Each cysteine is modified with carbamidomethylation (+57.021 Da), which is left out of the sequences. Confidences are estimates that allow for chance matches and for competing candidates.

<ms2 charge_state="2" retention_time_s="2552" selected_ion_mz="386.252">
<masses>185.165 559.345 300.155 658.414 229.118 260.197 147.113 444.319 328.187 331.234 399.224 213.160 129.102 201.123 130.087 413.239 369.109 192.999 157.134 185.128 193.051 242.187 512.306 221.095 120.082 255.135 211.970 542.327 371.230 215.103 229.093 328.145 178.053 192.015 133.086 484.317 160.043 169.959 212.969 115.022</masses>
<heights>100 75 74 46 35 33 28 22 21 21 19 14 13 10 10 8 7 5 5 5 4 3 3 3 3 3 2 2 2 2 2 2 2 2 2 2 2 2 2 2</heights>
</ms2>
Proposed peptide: LVDLAIK
Est. probability: 0.99
Modifications: none | Molecular formula: C36H66N8O10 | Share of listed intensity explained: 92% | Backbone bonds with an ion: 6 of 6 | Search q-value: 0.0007 | Measured neutral mass: 770.489 Da
Fragment matches: 129.102 y1-H2O | 130.087 y1-NH3 | 147.113 y1 | 157.134 internal-LA-CO | 185.128 internal-LA | 185.165 a2 | 201.123 internal-DL-CO | 213.160 b2 | 215.103 internal-VD | 229.118 internal-DL | 242.187 y2-H2O | 260.197 y2 | 300.155 internal-DLA | 328.187 b3 | 331.234 y3 | 399.224 internal-VDLA | 413.239 internal-DLAI | 444.319 y4 | 484.317 a5 | 512.306 b5 | 559.345 y5 | 658.414 y6

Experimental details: Proteolysis was carried out with trypsin. The spectra come from Q Exactive, and fragmentation was by HCD.